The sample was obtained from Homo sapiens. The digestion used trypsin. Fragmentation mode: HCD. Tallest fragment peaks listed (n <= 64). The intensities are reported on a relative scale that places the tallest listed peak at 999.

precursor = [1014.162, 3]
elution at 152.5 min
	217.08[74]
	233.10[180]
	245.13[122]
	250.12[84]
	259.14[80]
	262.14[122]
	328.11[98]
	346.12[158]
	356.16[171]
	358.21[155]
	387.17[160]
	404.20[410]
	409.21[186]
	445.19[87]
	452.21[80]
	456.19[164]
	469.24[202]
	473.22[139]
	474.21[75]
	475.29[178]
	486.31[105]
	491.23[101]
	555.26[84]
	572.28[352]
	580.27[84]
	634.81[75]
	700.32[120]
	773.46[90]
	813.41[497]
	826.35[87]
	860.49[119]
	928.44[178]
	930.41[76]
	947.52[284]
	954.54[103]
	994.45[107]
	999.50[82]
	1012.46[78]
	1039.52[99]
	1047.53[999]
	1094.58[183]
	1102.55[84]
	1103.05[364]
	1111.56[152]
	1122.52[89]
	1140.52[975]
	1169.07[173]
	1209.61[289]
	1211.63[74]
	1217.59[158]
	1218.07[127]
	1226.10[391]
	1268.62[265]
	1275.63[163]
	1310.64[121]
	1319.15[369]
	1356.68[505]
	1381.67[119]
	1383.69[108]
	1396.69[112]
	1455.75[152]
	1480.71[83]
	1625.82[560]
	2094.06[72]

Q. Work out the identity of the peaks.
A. y_2+ 262.14, y_3+ 409.21, y_4+ 572.28, y_6+ 813.41, y_7+ 928.44, y_9+ 1140.52, y_10+ 1268.62, y_10++ 634.81, y_13+ 1625.82, y_18+ 2094.06, y_18++ 1047.53, y_19++ 1111.56, y_20++ 1169.07, y_21++ 1226.10, y_22++ 1275.63, y_23++ 1319.15, b_3+ 404.20, b_4+ 491.23, y_9-H2O+ 1122.52, y_19-H2O++ 1102.55, y_19-NH3++ 1103.05, y_21-NH3++ 1217.59, y_23-NH3++ 1310.64, b_3-NH3+ 387.17, b_4-H2O+ 473.22, b_4-NH3+ 474.21, b_24-NH3++ 1381.67, internal PF 245.13, internal PDD 328.11, internal PSGN 356.16, internal LPF 358.21, internal PSGNL 469.24, internal PFLK 486.31

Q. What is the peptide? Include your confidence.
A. [+43.0058]-TMKSVNDQPSGNLPFLKPDDIQYFDK
Estimated confidence: 0.90
Next best: TMK[+43.0058]SVNDQPSGNLPFLKPDDIQYFDK (confidence 0.10)

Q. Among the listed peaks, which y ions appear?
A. y2, y3, y4, y6, y7, y9, y10, y13, y18, y19, y20, y21, y22 and y23.

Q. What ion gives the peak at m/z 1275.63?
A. Peak m/z 1275.63 -> y_22++: the last 22 residues (VNDQPSGNLPFLKPDDIQYFDK), charge 2+.

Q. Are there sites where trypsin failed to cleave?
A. n = 1; after K3.